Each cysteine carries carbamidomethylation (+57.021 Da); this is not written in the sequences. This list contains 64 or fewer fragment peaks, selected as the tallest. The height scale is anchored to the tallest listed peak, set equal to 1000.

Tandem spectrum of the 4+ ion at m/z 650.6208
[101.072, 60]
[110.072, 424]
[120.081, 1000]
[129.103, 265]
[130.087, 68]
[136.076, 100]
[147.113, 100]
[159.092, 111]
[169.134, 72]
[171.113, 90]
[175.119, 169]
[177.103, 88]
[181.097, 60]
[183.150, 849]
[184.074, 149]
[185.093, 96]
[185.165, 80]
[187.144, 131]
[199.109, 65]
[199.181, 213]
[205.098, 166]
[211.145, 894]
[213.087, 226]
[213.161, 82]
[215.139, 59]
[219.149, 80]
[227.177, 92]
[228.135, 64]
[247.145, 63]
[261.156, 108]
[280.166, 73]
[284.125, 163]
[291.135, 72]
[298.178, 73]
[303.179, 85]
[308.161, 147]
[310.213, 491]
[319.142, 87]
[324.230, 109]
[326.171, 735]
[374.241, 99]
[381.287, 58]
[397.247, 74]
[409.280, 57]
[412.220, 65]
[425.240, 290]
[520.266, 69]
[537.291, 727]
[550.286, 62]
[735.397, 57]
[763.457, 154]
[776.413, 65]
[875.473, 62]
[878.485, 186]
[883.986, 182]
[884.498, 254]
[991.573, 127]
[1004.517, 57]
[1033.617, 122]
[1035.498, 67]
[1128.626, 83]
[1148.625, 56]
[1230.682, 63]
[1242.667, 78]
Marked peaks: y1 (175.119); y2 (303.179); y4 (537.291); y6 (763.457); y7 (878.485); y8 (991.573); y9 (1128.626); y10 (1242.667); y12^2 (735.397); y15^2 (883.986); b2 (213.087); b3 (326.171); b4 (425.240); y4-NH3 (520.266); y15-NH3^2 (875.473); b3-H2O (308.161); a2 (185.093); a3 (298.178); a4 (397.247); int(PLV) (310.213); int(LIP) (324.230); int(VPLV) (409.280); int(PTVN) (412.220); Q immonium (101.072); H immonium (110.072)
Putative IDs:
* DPLVPLVVPTVNLNHLDLIPHQR (0.99)
Modified residues: none
Share of listed intensity explained: 43%
Bonds covered: 13 of 22
Source protein: Aspartate-semialdehyde dehydrogenase (hom-1, Q7SF95)

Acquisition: Biological source: Neurospora crassa. Conditions of this sample: strain: FGSC 2489; genotype: wild type; medium: Vogel's salts, pre-grown on 2% sucrose; treatment: D-galacturonic acid + L-rhamnose; dose: 1 mM each; time: 2 minute. The digestion used trypsin. Instrument used: Q Exactive.